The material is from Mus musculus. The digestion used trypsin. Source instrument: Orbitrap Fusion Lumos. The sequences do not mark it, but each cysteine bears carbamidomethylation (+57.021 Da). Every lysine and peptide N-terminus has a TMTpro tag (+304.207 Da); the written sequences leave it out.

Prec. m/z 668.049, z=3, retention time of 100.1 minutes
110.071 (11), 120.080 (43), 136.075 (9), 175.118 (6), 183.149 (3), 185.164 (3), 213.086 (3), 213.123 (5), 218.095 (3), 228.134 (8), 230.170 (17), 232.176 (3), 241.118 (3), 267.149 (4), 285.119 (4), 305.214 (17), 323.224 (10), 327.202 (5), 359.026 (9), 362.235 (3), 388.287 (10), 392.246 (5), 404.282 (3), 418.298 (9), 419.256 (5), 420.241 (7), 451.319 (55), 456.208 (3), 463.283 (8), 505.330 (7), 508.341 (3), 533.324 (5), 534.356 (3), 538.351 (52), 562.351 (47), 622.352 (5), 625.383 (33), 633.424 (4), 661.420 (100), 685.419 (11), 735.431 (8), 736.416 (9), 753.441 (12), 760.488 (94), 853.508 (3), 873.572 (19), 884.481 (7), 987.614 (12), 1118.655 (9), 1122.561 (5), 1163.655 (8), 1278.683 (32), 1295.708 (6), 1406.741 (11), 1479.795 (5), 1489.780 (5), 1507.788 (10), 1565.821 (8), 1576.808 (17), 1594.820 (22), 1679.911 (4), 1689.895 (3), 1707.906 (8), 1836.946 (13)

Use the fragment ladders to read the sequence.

The precursor is at m/z 668.049, its charge is 3+, and its neutral mass is 2001.125 Da.

y ladder, starting at 19.018 for water plus a proton, read from the C-terminus:
y1 451.319: +432.301 = K(+304.21)
y2 538.351: +87.032 = S
y3 625.383: +87.032 = S
y4 753.441: +128.058 = Q
y5 884.481: +131.040 = M
Last y ion to whole peptide (MH+): 1117.65 = residues not identified by this step

The b series is read from the N-terminus and starts from a proton (1.007):
b1 362.235: +361.228 = G with the terminal +304.21
b2 463.283: +101.048 = T
b3 562.351: +99.068 = V
b4 661.420: +99.069 = V
b5 760.488: +99.068 = V
b6 873.572: +113.084 = L/I
b7 987.614: +114.042 = N
b8 1118.655: +131.041 = M

For the matched peptide, GTVVVLNMMQSSK, the calculated mass is 2001.125 Da. Telling L from I takes more than these masses.

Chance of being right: 0.99
What each peak is:
* 228.13 = internal LN
* 305.21 = cleaved tag
* 327.20 = internal VLN
* 362.24 = b1
* 451.32 = y1
* 463.28 = b2
* 534.36 = a3
* 538.35 = y2
* 562.35 = b3
* 625.38 = y3
* 633.42 = a4
* 661.42 = b4
* 735.43 = y4-H2O
* 736.42 = y4-NH3
* 753.44 = y4
* 760.49 = b5
* 873.57 = b6
* 884.48 = y5
* 987.61 = b7
* 1118.66 = b8